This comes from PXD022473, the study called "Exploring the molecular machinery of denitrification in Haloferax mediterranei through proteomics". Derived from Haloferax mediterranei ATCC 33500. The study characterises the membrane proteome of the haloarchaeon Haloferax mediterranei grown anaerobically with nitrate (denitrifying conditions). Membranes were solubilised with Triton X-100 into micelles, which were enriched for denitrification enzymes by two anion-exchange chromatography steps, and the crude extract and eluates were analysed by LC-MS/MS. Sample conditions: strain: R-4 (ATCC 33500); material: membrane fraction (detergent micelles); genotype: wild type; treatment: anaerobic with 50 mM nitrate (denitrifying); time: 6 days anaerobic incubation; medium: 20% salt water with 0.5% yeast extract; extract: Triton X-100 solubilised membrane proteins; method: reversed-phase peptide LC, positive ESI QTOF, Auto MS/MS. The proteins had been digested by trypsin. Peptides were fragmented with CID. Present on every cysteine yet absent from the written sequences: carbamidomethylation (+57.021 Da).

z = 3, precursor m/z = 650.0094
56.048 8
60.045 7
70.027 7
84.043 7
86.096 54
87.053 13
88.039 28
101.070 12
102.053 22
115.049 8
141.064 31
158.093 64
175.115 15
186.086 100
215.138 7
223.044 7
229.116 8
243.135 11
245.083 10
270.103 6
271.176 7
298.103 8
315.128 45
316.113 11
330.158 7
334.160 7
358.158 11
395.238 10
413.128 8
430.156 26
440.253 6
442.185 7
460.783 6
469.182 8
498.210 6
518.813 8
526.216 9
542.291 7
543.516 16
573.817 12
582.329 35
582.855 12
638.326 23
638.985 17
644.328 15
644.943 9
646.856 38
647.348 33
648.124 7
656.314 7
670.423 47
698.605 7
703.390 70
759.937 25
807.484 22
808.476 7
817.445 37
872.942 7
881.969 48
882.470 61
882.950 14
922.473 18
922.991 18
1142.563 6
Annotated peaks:
670.42 y6
807.48 y7 +H
460.78 y8²⁺ +I
582.33 y10²⁺ +QD
646.86 y11²⁺ +E
703.39 y12²⁺ +L
759.94 y13²⁺ +L
817.45 y14²⁺ +D
881.97 y15²⁺ +E
186.09 b2 +NA
315.13 b3 +E
430.16 b4 +D
656.31 b6 +LL
271.18 y2-NH3
395.24 y7-H2O²⁺
573.82 y10-NH3²⁺
298.10 b3-NH3
413.13 b4-NH3
526.22 b5-NH3
158.09 a2
644.33 p-NH3³⁺
215.14 LE-CO internal
229.12 DL internal
243.14 LE internal
316.11 AED internal
358.16 EDL internal
84.04 imm E-H2O
86.10 imm L/I
88.04 imm D
101.07 imm Q
102.05 imm E
882.47 y15²⁺ M+1
Interpretation: NAEDLLEQDIHPTAIIR
Probability correct: 99%
PTMs: none
Elemental formula: C84H138N24O29
Backbone bonds with an ion: 9 of 16
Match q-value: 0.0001
Observed mass: 1947.006 Da